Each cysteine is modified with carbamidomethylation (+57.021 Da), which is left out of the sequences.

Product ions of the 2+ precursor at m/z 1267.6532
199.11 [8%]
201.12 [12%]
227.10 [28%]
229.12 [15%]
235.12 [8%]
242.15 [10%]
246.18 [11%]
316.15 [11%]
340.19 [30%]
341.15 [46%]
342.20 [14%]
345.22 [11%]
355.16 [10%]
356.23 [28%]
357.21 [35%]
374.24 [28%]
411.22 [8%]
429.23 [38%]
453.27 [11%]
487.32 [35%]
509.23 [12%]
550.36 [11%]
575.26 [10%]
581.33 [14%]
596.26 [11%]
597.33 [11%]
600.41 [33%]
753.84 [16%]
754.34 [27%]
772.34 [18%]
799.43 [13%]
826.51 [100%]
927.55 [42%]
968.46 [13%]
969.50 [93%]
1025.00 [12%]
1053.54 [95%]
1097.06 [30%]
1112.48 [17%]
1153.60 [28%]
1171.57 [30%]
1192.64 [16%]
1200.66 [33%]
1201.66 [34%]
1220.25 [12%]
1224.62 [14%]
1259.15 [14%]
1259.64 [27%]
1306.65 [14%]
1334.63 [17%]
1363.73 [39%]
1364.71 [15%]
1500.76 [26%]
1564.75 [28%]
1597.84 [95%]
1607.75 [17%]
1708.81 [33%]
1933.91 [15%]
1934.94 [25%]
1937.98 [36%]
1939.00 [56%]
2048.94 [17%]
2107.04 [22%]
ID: IDISPAPENPHYCLTPELLQVK, very high, 99%
Intensity explained: 78% | Source protein: Dedicator of cytokinesis protein 7 (DOCK7, Q96N67) | Location: 511-532 | Organism: Homo sapiens | Order taken from the database: I1-D2, P5-A6, P7-N9, P10-H11, C13-L14, P16-E17, V21-K22
Assigned peaks:
ion	m/z
int(TP)	199.11
a2	201.12
int(PE)	227.10
b2	229.12
int(PH)	235.12
int(LQ)	242.15
y2	246.18
int(DIS)	316.15
int(PEL)	340.19
int(PEN)	341.15
b3	342.20
y3-H2O	356.23
y3-NH3	357.21
y3	374.24
b4-H2O	411.22
b4	429.23
int(PELL)	453.27
y4	487.32
int(PENPH)	575.26
int(PELLQ)	581.33
b6	597.33
y5	600.41
int(PHYCLT)	772.34
y13 2+	799.43
y7	826.51
y8	927.55
y16 2+	969.50
y18 2+	1053.54
y19 2+	1097.06
y20 2+	1153.60
b11	1171.57
y10	1200.66
y10 isotope	1201.66
precursor-NH3 2+	1259.15
a12	1306.65
b12	1334.63
y11	1363.73
y13	1597.84
b14	1607.75
b15	1708.81
y16	1937.98
y16 isotope	1939.00

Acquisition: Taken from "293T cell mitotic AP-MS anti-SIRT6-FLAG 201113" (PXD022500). Taxonomy: Homo sapiens. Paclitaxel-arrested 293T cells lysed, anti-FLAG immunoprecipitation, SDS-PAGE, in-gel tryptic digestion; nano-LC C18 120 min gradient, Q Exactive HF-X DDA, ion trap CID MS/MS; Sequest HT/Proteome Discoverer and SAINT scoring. Recorded for this sample: strain: HEK293T; material: cells; treatment: paclitaxel (mitotic arrest); time: mitosis; medium: DMEM with 10% fetal bovine serum; extract: anti-FLAG immunoprecipitation, in-gel digest. The enzyme used for digestion was trypsin. Method used for fragmentation: HCD.